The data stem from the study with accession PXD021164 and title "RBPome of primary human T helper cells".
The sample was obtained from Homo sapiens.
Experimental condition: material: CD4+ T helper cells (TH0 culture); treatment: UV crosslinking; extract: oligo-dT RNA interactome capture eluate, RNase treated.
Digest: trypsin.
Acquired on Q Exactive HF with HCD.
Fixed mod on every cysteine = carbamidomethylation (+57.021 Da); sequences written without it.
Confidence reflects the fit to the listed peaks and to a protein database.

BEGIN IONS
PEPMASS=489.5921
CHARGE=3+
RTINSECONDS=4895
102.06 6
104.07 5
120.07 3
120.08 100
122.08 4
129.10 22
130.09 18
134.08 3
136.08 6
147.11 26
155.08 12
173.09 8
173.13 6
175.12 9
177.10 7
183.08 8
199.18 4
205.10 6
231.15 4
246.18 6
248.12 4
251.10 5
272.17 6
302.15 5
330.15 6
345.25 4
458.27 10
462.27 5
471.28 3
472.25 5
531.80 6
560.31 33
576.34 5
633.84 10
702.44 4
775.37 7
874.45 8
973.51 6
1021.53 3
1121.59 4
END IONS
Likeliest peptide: EAFGFIERGDVVK
Match confidence: 99%
Molecular formula: C67H103N17O20
Mass error: -1.4 ppm
Explained intensity: 70%
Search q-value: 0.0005
Protein: Cold shock domain-containing protein E1 (CSDE1, O75534)
Organism: Homo sapiens
Peak annotations: [(147.11, "y1"), (246.18, "y2"), (345.25, "y3"), (173.13, "y3^2"), (458.27, "y8^2"), (531.80, "y9^2"), (560.31, "y10^2"), (633.84, "y11^2"), (129.10, "y1-H2O"), (130.09, "y1-NH3"), (183.08, "b2-H2O"), (330.15, "b3-H2O"), (102.06, "a1"), (173.09, "a2"), (177.10, "int. FG-CO"), (205.10, "int. FG"), (120.08, "imm(F)")]